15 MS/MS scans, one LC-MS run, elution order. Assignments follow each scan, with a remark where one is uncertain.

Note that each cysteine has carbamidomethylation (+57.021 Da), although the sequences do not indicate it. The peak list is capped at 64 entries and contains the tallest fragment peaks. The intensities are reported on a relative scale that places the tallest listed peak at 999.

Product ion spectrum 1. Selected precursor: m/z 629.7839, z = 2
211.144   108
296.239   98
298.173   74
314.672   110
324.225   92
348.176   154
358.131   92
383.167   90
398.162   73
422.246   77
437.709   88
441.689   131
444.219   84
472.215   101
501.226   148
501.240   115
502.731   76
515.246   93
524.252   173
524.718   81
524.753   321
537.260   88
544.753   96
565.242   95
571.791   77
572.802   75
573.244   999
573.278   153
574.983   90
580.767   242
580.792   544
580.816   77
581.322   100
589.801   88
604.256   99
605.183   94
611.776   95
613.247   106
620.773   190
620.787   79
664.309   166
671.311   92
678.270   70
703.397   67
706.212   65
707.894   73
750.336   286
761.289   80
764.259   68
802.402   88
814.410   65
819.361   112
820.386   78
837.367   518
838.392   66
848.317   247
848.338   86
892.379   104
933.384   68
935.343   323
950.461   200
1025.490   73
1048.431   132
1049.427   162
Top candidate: LPISSGS[Phospho]TSSSR (moderate, 70%); LPISS[Phospho]GSTSSSR (very low, 5%); LPISSGSTSS[Phospho]SR (very low, 5%); LPISSGSTS[Phospho]SSR (very low, 5%)
The site of the modification is ambiguous.
Peak annotations for the first candidate: 211.144 -> b2, 296.239 -> a3, 298.173 -> internal-PIS, 324.225 -> b3, 524.252 -> y11-H3PO4++, 524.718 -> y10++, 537.260 -> y5, 573.244 -> y11++, 580.792 -> parent-H3PO4++, 620.787 -> parent-H2O++, 750.336 -> y8-H3PO4, 761.289 -> y7, 837.367 -> y9-H3PO4, 848.317 -> y8, 892.379 -> b9-H2O, 935.343 -> y9, 950.461 -> y10-H3PO4, 1048.431 -> y10, 1049.427 -> y10 isotope

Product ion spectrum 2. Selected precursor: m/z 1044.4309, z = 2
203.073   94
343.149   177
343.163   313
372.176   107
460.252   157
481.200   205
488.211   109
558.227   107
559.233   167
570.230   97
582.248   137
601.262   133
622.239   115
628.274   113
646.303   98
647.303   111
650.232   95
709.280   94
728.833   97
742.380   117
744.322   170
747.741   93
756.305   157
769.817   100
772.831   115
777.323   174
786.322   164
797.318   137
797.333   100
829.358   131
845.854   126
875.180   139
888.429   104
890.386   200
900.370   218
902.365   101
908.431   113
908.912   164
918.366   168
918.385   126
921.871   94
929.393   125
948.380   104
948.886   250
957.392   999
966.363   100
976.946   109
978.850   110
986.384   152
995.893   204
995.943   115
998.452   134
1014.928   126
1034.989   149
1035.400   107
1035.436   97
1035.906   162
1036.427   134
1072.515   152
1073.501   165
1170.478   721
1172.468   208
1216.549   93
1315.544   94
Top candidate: SSPASSQEGSPSGDQQFS[Phospho]PK (high, 90%)
Modifications: phosphorylation on S18
Chemical formula: C82H127N24O38P
Calculated mass: 2086.8481 Da
Share of listed intensity explained: 46%
Bonds covered: 7 of 19
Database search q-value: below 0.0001
Peak annotations: 343.163 -> b4, 460.252 -> y4-H3PO4, 558.227 -> y4, 756.305 -> b8-H2O, 777.323 -> y14-H2O++, 786.322 -> y14++, 797.318 -> y6-NH3, 888.429 -> y8-H3PO4, 890.386 -> a10, 900.370 -> b10-H2O, 918.385 -> b10, 929.393 -> y7, 948.380 -> y18-H2O++, 948.886 -> y18-NH3++, 957.392 -> y18++, 986.384 -> y8, 1035.436 -> parent-H2O++, 1035.906 -> parent-NH3++, 1072.515 -> y10-H3PO4, 1170.478 -> y10, 1216.549 -> y12-H3PO4

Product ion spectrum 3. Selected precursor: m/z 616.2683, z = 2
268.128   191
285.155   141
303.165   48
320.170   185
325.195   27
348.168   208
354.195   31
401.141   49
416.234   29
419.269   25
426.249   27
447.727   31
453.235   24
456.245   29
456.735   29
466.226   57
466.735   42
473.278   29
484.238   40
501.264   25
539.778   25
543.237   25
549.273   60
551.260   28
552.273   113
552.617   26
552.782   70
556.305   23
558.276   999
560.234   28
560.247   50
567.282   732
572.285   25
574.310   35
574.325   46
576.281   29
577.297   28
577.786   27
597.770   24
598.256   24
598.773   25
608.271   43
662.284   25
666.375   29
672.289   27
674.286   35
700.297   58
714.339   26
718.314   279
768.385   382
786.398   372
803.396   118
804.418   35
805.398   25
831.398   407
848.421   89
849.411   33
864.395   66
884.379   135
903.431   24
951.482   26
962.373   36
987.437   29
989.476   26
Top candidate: [Gln->pyro-Glu]-QVHPDTGISS[Phospho]K (moderate, 75%); [Gln->pyro-Glu]-QVHPDTGIS[Phospho]SK (very low, 20%)
The site of the modification is ambiguous.
Peak annotations for the first candidate: 303.165 -> y3-H3PO4, 320.170 -> a3, 348.168 -> b3, 401.141 -> y3, 473.278 -> y5-H3PO4, 484.238 -> internal-PDTGI, 560.247 -> b5, 567.282 -> parent-H3PO4++, 574.325 -> y6-H3PO4, 672.289 -> y6, 700.297 -> b7-H2O, 718.314 -> b7, 786.398 -> y8-H3PO4, 831.398 -> b8, 884.379 -> y8, 987.437 -> b10-H3PO4

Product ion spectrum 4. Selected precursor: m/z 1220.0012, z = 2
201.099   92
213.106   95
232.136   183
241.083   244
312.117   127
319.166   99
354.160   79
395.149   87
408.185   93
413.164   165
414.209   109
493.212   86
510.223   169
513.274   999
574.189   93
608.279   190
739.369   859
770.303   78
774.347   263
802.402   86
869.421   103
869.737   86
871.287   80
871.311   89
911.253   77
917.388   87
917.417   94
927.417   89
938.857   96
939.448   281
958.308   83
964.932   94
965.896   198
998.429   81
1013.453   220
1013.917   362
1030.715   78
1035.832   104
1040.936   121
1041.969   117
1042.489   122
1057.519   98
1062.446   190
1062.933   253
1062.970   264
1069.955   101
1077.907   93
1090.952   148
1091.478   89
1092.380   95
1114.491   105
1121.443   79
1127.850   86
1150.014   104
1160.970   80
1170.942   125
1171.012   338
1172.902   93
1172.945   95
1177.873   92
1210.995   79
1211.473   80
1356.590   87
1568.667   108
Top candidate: EEGPPPPS[Phospho]PDGASSDAEPEPPSGR (high, 90%)
Modifications: phosphorylation on S8
Chemical formula: C98H148N27O44P
Calculated mass: 2437.9911 Da
Share of listed intensity explained: 52%
Bonds covered: 12 of 23
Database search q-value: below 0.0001
Peak annotations: 232.136 -> y2, 241.083 -> b2-H2O, 319.166 -> y3, 395.149 -> b4-H2O, 413.164 -> b4, 510.223 -> b5, 513.274 -> y5, 574.189 -> internal-PPS[Phospho]PD, 739.369 -> y7, 871.311 -> b8, 939.448 -> y9, 964.932 -> y20-H3PO4++, 1013.453 -> y21-H3PO4++, 1013.917 -> y20++, 1041.969 -> y22-H3PO4++, 1062.446 -> y21++, 1090.952 -> y22++, 1171.012 -> parent-H3PO4++, 1210.995 -> parent-H2O++, 1211.473 -> b12, 1356.590 -> y14, 1568.667 -> y16

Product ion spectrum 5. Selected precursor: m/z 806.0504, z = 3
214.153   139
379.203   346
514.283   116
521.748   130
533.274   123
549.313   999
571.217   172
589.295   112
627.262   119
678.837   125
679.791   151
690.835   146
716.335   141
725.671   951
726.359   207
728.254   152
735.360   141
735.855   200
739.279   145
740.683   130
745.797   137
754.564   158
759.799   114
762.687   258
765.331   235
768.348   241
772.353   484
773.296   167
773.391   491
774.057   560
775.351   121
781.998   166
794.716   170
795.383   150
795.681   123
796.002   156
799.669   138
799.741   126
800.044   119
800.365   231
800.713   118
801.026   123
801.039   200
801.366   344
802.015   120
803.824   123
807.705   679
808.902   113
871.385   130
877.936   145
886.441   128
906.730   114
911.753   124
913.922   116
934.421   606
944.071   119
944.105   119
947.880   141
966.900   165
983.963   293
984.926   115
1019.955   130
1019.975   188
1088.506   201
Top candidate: LQHAVPADDGTTRS[Phospho]PSIDSIQK (low, 55%); LQHAVPADDGTTRSPS[Phospho]IDSIQK (very low, 15%); LQHAVPADDGTTRSPSIDS[Phospho]IQK (very low, 5%); LQHAVPADDGTT[Phospho]RSPSIDSIQK (very low, 5%)
The site of the modification is ambiguous.
Peak annotations for the first candidate: 214.153 -> a2, 379.203 -> b3, 549.313 -> b5, 725.671 -> y20+++, 726.359 -> y13-H2O++, 735.360 -> y13++, 735.855 -> y13++ isotope, 765.331 -> b14++, 773.391 -> parent-H3PO4+++, 800.044 -> parent-H2O+++, 800.365 -> parent-NH3+++, 913.922 -> b17++, 934.421 -> y17++, 983.963 -> y18++, 1088.506 -> b11-NH3

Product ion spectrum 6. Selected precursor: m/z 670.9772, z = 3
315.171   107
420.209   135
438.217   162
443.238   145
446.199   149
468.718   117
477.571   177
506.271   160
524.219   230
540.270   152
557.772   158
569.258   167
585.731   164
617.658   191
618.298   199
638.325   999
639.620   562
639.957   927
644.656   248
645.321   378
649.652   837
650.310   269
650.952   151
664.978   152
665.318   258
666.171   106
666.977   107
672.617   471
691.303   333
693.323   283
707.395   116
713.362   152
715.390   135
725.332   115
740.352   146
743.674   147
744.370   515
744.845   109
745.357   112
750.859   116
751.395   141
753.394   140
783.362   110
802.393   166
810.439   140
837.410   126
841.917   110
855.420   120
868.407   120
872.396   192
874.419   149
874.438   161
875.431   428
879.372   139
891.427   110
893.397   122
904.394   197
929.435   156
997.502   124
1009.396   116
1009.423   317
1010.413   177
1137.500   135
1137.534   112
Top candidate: SRLS[Phospho]PAGEMKPM[Oxidation]PLSEGK (low, 60%); S[Phospho]RLSPAGEMKPM[Oxidation]PLSEGK (very low, 30%)
The site of the modification is ambiguous.
Peak annotations for the first candidate: 315.171 -> y3-H2O, 420.209 -> y4, 524.219 -> b4, 569.258 -> b10++, 638.325 -> parent-H3PO4+++, 649.652 -> parent-CH4SO+++, 664.978 -> parent-H2O+++, 665.318 -> parent-NH3+++, 691.303 -> b12++, 744.370 -> y14++, 810.439 -> y8-CH4SO, 855.420 -> b16-H3PO4++, 874.438 -> y8, 904.394 -> b16++, 1009.423 -> b9, 1137.500 -> b10

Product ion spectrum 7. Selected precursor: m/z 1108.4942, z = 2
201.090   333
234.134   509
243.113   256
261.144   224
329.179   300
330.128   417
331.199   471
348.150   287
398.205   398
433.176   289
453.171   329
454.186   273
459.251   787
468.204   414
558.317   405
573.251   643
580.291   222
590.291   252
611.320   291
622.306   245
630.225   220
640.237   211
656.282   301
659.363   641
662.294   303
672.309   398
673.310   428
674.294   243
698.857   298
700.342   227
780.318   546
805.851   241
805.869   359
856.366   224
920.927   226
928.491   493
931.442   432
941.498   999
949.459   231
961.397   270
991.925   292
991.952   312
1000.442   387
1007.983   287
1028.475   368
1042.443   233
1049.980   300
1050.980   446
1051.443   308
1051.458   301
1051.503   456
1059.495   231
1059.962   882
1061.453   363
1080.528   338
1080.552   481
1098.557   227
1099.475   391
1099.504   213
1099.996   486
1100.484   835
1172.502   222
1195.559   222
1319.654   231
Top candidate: QISSSSTGCLSS[Phospho]PNATVQSPK (moderate, 65%); QISSSSTGCLS[Phospho]SPNATVQSPK (very low, 25%)
The site of the modification is ambiguous.
Peak annotations for the first candidate: 329.179 -> b3, 331.199 -> y3, 398.205 -> b4-H2O, 459.251 -> y4, 558.317 -> y5, 573.251 -> b6-NH3, 659.363 -> y6, 673.310 -> b7-H2O, 674.294 -> b7-NH3, 941.498 -> y9, 1059.495 -> parent-H3PO4++, 1099.504 -> parent-H2O++, 1099.996 -> parent-NH3++

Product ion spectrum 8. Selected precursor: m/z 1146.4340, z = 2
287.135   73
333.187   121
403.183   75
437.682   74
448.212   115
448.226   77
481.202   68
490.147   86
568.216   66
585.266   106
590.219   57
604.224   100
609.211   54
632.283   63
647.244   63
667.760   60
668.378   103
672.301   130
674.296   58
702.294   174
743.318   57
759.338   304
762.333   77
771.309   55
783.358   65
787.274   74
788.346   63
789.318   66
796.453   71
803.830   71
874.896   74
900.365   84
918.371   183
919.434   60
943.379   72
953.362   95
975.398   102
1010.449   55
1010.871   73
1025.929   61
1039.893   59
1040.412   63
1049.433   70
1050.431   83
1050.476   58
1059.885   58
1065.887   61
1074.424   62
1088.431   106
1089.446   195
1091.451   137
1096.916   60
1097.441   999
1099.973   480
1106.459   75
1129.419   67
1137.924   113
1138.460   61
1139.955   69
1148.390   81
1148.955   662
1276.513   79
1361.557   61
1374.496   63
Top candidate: VGDDSDLSEGFES[Phospho]DSSHDSAR (very high, 98%)
Modifications: phosphorylation on S13
Chemical formula: C87H131N26O45P
Calculated mass: 2290.8499 Da
Share of listed intensity explained: 45%
Bonds covered: 12 of 20
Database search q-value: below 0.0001
Peak annotations: 333.187 -> y3, 403.183 -> internal-SDLS, 448.212 -> y4, 585.266 -> y5, 672.301 -> y6, 674.296 -> a7, 702.294 -> b7, 759.338 -> y7, 771.309 -> b8-H2O, 787.274 -> y14-NH3++, 789.318 -> b8, 900.365 -> b9-H2O, 918.371 -> b9, 943.379 -> y9-H3PO4, 953.362 -> y17++, 975.398 -> b10, 1010.871 -> y18++, 1059.885 -> y19-NH3++, 1096.916 -> y20++, 1097.441 -> parent-H3PO4++, 1137.924 -> parent-NH3++, 1276.513 -> y12-H3PO4, 1374.496 -> y12

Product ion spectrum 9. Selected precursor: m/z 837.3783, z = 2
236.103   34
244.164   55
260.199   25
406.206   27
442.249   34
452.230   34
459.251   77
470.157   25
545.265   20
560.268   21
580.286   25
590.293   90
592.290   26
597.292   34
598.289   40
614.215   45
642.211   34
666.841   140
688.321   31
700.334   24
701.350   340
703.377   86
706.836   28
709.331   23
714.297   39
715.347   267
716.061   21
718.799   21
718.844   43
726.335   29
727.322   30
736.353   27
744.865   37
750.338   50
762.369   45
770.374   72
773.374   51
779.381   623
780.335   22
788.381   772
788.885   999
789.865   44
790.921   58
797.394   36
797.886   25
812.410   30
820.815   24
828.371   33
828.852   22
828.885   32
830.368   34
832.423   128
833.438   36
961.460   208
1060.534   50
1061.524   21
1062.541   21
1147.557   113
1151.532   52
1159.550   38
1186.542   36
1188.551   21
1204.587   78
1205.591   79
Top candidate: SSS[Phospho]KGSVEEIMSQPK (very high, 98%)
Modifications: phosphorylation on S3
Chemical formula: C65H113N18O29PS
Calculated mass: 1672.7379 Da
Share of listed intensity explained: 60%
Bonds covered: 11 of 14
Peak annotations: 244.164 -> y2, 459.251 -> y4, 470.157 -> b4, 590.293 -> y5, 614.215 -> b6, 666.841 -> y12++, 701.350 -> y13-H3PO4++, 703.377 -> y6, 744.865 -> y14-H3PO4++, 750.338 -> y13++, 788.381 -> parent-H3PO4++, 788.885 -> parent-H3PO4++ isotope, 828.371 -> parent-H2O++, 828.852 -> parent-NH3++, 832.423 -> y7, 961.460 -> y8, 1060.534 -> y9, 1147.557 -> y10, 1204.587 -> y11, 1205.591 -> y11 isotope

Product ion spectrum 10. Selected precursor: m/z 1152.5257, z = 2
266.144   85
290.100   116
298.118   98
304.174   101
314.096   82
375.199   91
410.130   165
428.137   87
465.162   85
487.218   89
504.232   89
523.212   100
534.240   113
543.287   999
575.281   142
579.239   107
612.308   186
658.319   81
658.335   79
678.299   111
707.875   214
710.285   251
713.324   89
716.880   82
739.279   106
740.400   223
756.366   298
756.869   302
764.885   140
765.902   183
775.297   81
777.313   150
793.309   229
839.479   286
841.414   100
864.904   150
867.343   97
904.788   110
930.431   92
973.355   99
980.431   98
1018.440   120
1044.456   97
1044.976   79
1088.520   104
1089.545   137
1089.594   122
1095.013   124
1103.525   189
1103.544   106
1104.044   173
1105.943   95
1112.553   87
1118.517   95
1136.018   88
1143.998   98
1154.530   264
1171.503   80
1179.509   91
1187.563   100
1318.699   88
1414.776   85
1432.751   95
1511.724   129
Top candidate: DSSSSLTDPQVSYVKS[Phospho]PAAER (very high, 99%)
Modifications: phosphorylation on S16
Chemical formula: C93H151N26O40P
Calculated mass: 2303.0319 Da
Share of listed intensity explained: 47%
Bonds covered: 9 of 20
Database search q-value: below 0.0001
Peak annotations: 290.100 -> b3, 375.199 -> y3, 543.287 -> y5, 575.281 -> internal-PQVSY, 612.308 -> y6-H3PO4, 678.299 -> b7, 710.285 -> y6, 740.400 -> y7-H3PO4, 756.366 -> y13++, 756.869 -> y13++ isotope, 764.885 -> y14-H3PO4++, 775.297 -> b8-H2O, 793.309 -> b8, 839.479 -> y8-H3PO4, 1018.440 -> b10, 1095.013 -> y20++, 1103.525 -> parent-H3PO4++, 1143.998 -> parent-NH3++, 1187.563 -> y10, 1511.724 -> y13

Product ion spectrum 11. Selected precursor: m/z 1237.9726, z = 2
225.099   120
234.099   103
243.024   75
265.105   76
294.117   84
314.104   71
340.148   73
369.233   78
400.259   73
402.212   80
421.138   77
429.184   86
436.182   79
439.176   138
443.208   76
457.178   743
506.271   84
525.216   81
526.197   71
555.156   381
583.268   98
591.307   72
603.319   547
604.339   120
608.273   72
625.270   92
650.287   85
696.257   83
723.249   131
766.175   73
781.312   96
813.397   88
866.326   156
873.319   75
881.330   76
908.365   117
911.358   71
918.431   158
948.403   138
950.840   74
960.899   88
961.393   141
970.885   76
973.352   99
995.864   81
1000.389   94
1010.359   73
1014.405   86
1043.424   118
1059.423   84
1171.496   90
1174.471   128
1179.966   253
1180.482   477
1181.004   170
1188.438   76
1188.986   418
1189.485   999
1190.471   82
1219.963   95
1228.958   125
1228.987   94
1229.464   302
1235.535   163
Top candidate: HSS[Phospho]YPAGTEDDEGMGEEPSPFR (moderate, 70%); HS[Phospho]SYPAGTEDDEGMGEEPSPFR (very low, 10%); HSSY[Phospho]PAGTEDDEGMGEEPSPFR (very low, 10%)
The site of the modification is ambiguous.
Peak annotations for the first candidate: 225.099 -> b2, 294.117 -> b3-H3PO4, 402.212 -> y3-NH3, 457.178 -> b4-H3PO4, 506.271 -> y4, 555.156 -> b4, 603.319 -> y5, 625.270 -> b6-H3PO4, 723.249 -> b6, 918.431 -> y8, 960.899 -> y18++, 961.393 -> y18++ isotope, 1010.359 -> b9, 1188.986 -> parent-H3PO4++, 1189.485 -> parent-H3PO4++ isotope, 1228.958 -> parent-H2O++, 1229.464 -> parent-NH3++, 1235.535 -> y11

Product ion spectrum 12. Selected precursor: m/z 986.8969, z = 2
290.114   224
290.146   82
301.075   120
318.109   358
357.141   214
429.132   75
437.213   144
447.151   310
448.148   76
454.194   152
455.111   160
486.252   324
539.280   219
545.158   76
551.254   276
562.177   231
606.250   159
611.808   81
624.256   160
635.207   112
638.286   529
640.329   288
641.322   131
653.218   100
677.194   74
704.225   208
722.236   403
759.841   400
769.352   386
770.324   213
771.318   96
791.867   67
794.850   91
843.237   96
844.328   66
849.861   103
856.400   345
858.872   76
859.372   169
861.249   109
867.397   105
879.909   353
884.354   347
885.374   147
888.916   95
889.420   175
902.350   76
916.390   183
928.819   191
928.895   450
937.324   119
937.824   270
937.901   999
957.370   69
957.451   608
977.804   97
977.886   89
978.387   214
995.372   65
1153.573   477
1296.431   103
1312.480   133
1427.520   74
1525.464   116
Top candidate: SAES[Phospho]PTS[Phospho]PVTSETGSTFK (high, 95%)
Modifications: phosphorylation on S4 and phosphorylation on S7
Chemical formula: C76H123N19O38P2
Calculated mass: 1971.7752 Da
Share of listed intensity explained: 38%
Bonds covered: 7 of 17
Peak annotations: 357.141 -> b4-H3PO4, 454.194 -> b5-H3PO4, 455.111 -> b4, 539.280 -> y5, 611.808 -> y12-H3PO4++, 635.207 -> b6-H2O, 640.329 -> y6, 653.218 -> b6, 722.236 -> b7-H3PO4, 759.841 -> y14++, 856.400 -> y8, 858.872 -> y16-H3PO4++, 937.901 -> parent-H3PO4++, 957.451 -> y9, 977.886 -> parent-H2O++, 978.387 -> parent-NH3++, 1153.573 -> y11

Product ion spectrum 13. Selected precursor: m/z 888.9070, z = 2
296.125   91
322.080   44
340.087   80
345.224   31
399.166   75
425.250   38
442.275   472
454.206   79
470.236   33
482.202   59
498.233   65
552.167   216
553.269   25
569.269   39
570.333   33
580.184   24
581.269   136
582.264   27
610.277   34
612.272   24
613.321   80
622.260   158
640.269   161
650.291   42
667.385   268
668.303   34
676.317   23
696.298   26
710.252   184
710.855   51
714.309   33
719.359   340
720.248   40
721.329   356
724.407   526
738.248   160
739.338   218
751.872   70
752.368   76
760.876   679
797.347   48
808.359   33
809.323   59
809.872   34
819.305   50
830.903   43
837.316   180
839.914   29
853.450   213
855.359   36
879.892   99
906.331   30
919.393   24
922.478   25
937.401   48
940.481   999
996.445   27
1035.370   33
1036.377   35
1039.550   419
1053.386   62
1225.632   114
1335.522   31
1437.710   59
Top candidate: AST[Phospho]PDWVSEGPQPGLR (very high, 98%)
Modifications: phosphorylation on T3
Chemical formula: C74H114N21O28P
Calculated mass: 1775.7880 Da
Share of listed intensity explained: 80%
Bonds covered: 11 of 15
Peak annotations: 322.080 -> b3-H2O, 340.087 -> b3, 345.224 -> y3, 399.166 -> internal-PDW, 425.250 -> y4-NH3, 442.275 -> y4, 498.233 -> internal-PDWV, 552.167 -> b5, 570.333 -> y5, 613.321 -> y11++, 640.269 -> b6-H3PO4, 667.385 -> y6, 710.252 -> a6, 710.855 -> y13-NH3++, 714.309 -> internal-PDWVSE, 719.359 -> y13++, 720.248 -> b6-H2O, 724.407 -> y7, 738.248 -> b6, 739.338 -> b7-H3PO4, 760.876 -> y14-H3PO4++, 809.323 -> a7, 809.872 -> y14++, 819.305 -> b7-H2O, 837.316 -> b7, 839.914 -> parent-H3PO4++, 853.450 -> y8, 879.892 -> parent-H2O++, 906.331 -> b8-H2O, 922.478 -> y9-H2O, 940.481 -> y9, 1035.370 -> b9-H2O, 1036.377 -> b9-H2O isotope, 1039.550 -> y10, 1053.386 -> b9, 1225.632 -> y11, 1335.522 -> b12, 1437.710 -> y13

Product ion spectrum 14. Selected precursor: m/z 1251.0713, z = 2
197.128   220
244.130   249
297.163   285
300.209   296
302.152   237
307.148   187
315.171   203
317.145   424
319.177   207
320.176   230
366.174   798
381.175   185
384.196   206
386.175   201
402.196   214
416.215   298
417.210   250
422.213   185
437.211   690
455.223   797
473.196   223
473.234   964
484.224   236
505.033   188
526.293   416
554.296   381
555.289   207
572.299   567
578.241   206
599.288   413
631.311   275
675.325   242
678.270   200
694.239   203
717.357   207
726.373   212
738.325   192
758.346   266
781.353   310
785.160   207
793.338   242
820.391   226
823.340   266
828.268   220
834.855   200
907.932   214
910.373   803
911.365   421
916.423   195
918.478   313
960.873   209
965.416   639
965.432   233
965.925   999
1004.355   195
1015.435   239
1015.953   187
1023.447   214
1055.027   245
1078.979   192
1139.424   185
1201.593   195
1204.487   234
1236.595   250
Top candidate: GVSASAVPFTPSS[Phospho]PLLSCSQEGSR (low, 55%); GVSASAVPFT[Phospho]PSSPLLSCSQEGSR (very low, 20%); GVSASAVPFTPS[Phospho]SPLLSCSQEGSR (very low, 15%)
The site of the modification is ambiguous.
Peak annotations for the first candidate: 244.130 -> b3, 315.171 -> b4, 317.145 -> internal-SASA, 319.177 -> y3, 402.196 -> b5, 455.223 -> b6-H2O, 473.234 -> b6, 554.296 -> b7-H2O, 572.299 -> b7, 823.340 -> y7, 834.855 -> y15-NH3++, 910.373 -> y8, 916.423 -> y17-H3PO4++, 965.432 -> y17++, 1023.447 -> y9

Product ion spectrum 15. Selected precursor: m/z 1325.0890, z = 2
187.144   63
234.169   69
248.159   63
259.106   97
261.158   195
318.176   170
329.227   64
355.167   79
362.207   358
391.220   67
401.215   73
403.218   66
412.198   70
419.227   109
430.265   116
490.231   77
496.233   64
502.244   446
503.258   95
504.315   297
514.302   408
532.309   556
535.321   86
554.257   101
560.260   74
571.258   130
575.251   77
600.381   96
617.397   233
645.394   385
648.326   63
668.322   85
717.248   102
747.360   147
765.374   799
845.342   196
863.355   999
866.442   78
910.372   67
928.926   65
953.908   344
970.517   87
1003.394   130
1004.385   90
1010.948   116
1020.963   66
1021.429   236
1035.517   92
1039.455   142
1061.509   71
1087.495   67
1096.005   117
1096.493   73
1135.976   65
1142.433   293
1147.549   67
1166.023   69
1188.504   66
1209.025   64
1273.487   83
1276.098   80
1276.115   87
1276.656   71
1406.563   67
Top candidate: TLFLGIPDENFEDHSAPPS[Phospho]PEEK (high, 90%)
Modifications: phosphorylation on S19
Chemical formula: C115H170N27O43P
Calculated mass: 2648.1683 Da
Share of listed intensity explained: 62%
Bonds covered: 7 of 22
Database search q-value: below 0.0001
Peak annotations: 187.144 -> a2, 261.158 -> internal-LF, 362.207 -> b3, 502.244 -> y4, 504.315 -> a5, 514.302 -> b5-H2O, 532.309 -> b5, 617.397 -> a6, 645.394 -> b6, 668.322 -> y6-H3PO4, 717.248 -> internal-PPS[Phospho]PEE, 765.374 -> y7-H3PO4, 845.342 -> y7-H2O, 863.355 -> y7, 953.908 -> y17-H3PO4++, 1003.394 -> y9-H2O, 1004.385 -> y9-NH3, 1021.429 -> y9, 1135.976 -> y20-NH3++, 1209.025 -> y21-H2O++, 1273.487 -> y11, 1276.098 -> parent-H3PO4++

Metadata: The sample was obtained from Homo sapiens. Protease for the digest: trypsin. The data come from autoflex.